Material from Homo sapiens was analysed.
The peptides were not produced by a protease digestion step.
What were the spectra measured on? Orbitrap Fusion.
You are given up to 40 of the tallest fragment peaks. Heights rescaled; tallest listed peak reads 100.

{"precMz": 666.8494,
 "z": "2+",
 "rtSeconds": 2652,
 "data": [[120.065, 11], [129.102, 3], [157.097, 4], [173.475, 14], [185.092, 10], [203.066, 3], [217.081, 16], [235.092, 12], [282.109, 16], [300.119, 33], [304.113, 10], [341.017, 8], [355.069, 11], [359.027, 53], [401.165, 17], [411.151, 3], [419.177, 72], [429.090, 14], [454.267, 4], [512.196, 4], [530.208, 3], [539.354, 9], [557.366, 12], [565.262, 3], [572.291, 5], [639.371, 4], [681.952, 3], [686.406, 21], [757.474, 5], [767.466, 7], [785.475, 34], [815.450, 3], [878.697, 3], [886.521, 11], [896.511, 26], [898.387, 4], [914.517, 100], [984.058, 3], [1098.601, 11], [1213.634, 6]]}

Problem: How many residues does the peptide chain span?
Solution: 12 residues.

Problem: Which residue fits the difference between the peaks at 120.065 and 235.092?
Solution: Measured gap 115.027 versus residue mass 115.027: a match to aspartate (D).

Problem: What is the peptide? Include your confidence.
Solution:
* KTITLEVEPSDT (very high)

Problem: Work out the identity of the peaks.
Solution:
120.065  y1
157.097  internal PS-CO
185.092  internal PS
203.066  internal SD
217.081  y2-H2O
235.092  y2
282.109  internal PSD-H2O
300.119  internal PSD
304.113  y3-H2O
401.165  y4-H2O
419.177  y4
530.208  y5-H2O
539.354  b5-H2O
557.366  b5
686.406  b6
767.466  b7-H2O
785.475  b7
886.521  a8
896.511  b8-H2O
914.517  b8
1098.601  b10
1213.634  b11